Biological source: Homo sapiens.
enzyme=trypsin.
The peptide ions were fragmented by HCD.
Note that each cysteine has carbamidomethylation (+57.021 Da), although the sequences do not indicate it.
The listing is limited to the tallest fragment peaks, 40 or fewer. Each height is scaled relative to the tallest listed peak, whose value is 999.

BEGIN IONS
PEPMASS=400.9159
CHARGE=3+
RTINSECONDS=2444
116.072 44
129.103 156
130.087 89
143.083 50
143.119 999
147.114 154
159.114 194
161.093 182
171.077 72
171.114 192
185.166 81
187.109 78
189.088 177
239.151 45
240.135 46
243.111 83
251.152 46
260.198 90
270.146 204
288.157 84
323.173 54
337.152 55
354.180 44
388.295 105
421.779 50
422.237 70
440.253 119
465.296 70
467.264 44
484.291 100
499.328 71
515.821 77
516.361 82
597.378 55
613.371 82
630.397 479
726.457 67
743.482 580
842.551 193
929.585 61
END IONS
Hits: {"GLTSVINQKLK": 0.99}
Modifications: none; Chemical formula: C53H97N15O16; Error: +1.7 ppm; Share of listed intensity explained: 87%; Backbone bonds with an ion: 8 of 10; Neutral mass: 1199.726 Da
What each peak is:
- 143.119: a2
- 743.482: y6
- 630.397: y5
- 270.146: int TSV-18
- 159.114: int SV-28
- 842.551: y7
- 171.114: b2
- 161.093: int TS-28
- 189.088: int TS
- 129.103: y1-18
- 147.114: y1
- 440.253: b5-18
- 388.295: y3
- 484.291: int INQK
- 260.198: y2
- 130.087: y1-17
- 288.157: int TSV
- 243.111: int NQ
- 613.371: y5-17
- 187.109: int SV
- 515.821: y9^2+
- 171.077: int TS-18
- 499.328: y4-17
- 465.296: y8^2+
- 726.457: y6-17
- 929.585: y8
- 421.779: y7^2+